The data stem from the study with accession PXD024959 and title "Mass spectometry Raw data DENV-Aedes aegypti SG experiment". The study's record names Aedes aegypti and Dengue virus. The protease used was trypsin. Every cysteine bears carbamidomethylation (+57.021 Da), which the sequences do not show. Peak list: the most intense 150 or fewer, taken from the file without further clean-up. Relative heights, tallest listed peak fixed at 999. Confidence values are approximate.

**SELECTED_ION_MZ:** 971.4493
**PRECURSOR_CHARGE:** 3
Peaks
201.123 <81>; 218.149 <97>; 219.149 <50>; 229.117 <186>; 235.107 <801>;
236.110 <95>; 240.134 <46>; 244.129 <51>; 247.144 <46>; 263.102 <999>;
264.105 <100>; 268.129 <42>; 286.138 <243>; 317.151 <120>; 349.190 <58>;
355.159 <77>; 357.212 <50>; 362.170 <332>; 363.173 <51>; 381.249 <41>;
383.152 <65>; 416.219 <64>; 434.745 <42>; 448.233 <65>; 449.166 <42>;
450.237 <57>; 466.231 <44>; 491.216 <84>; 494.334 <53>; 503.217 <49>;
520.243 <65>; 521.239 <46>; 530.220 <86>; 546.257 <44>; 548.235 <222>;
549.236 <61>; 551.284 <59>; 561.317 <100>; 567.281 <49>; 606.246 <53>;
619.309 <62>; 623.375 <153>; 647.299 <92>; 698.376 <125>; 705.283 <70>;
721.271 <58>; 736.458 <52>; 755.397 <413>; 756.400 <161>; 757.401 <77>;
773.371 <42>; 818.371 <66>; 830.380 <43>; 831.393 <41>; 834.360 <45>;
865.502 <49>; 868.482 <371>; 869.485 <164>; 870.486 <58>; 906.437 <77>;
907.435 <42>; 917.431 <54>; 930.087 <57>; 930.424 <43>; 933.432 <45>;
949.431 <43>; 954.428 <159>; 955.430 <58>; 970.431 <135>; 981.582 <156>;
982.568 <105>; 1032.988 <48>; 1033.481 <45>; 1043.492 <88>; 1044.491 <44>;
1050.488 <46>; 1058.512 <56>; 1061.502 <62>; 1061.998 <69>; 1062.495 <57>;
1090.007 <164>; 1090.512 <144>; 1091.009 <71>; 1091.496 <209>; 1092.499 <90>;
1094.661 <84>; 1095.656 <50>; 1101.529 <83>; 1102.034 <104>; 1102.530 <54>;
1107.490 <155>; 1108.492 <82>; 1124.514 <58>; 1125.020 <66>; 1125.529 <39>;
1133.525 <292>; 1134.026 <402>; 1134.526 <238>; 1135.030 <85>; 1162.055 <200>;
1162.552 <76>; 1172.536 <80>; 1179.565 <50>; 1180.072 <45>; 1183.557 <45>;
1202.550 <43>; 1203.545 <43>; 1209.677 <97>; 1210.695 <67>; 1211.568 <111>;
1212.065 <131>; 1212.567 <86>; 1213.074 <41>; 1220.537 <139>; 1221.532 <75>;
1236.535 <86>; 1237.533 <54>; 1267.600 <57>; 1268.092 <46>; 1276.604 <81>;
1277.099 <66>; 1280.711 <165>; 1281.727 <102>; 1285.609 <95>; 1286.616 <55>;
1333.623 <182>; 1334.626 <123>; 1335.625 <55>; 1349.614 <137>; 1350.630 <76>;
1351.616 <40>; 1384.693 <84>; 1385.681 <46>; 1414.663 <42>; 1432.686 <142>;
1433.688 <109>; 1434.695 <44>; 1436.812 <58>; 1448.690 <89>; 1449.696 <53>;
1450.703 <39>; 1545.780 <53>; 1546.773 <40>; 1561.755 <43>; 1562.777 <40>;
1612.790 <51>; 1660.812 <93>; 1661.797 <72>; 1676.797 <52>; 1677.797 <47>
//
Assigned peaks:
m/z 201.123: y_2-NH3
m/z 218.149: y_2
m/z 219.149: internal FV-CO
m/z 229.117: internal VE
m/z 235.107: a_2
m/z 236.110: a_2 isotope
m/z 244.129: internal GVS
m/z 247.144: internal FV
m/z 263.102: b_2
m/z 264.105: b_2 isotope
m/z 268.129: internal VEG-H2O
m/z 286.138: internal VEG
m/z 349.190: y_3
m/z 362.170: b_3
m/z 363.173: b_3 isotope
m/z 450.237: y_4
m/z 491.216: b_4
m/z 520.243: a_5
m/z 530.220: b_5-H2O
m/z 546.257: y_10^2+
m/z 548.235: b_5
m/z 549.236: b_5 isotope
m/z 551.284: y_5
m/z 619.309: a_6
m/z 647.299: b_6
m/z 954.428: y_9
m/z 955.430: y_9 isotope
m/z 1032.988: y_18^2+
m/z 1033.481: y_18^2+ isotope
m/z 1061.502: y_19^2+
m/z 1061.998: y_19^2+ isotope
m/z 1062.495: y_19^2+ 2nd isotope
m/z 1090.007: y_20^2+
m/z 1090.512: y_20^2+ isotope
m/z 1091.009: y_20^2+ 2nd isotope
m/z 1091.496: y_10
m/z 1092.499: y_10 isotope
m/z 1124.514: y_21-H2O^2+
m/z 1125.020: y_21-H2O^2+ isotope
m/z 1125.529: y_21-H2O^2+ 2nd isotope
m/z 1133.525: y_21^2+
m/z 1134.026: y_21^2+ isotope
m/z 1134.526: y_21^2+ 2nd isotope
m/z 1135.030: y_21^2+ 3rd isotope
m/z 1172.536: b_22-H2O^2+
m/z 1211.568: y_23^2+
m/z 1212.065: y_23^2+ isotope
m/z 1212.567: y_23^2+ 2nd isotope
m/z 1213.074: y_23^2+ 3rd isotope
m/z 1220.537: y_11
m/z 1221.532: y_11 isotope
m/z 1333.623: y_12
m/z 1334.626: y_12 isotope
m/z 1335.625: y_12 2nd isotope
m/z 1432.686: y_13
m/z 1433.688: y_13 isotope
m/z 1434.695: y_13 2nd isotope
m/z 1545.780: y_14
m/z 1546.773: y_14 isotope
m/z 1660.812: y_15
Matches:
1) DFVEGVSGGSW[Dioxidation]VDIVLEHGSCVTTMAK (85%)
Precursor error: -3.7 ppm
Intensity explained: 53%
Bond coverage: 19 of 26
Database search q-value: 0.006
Residues whose order the peaks leave open: D1-F2, S10-V12, G19-V22, A26-K27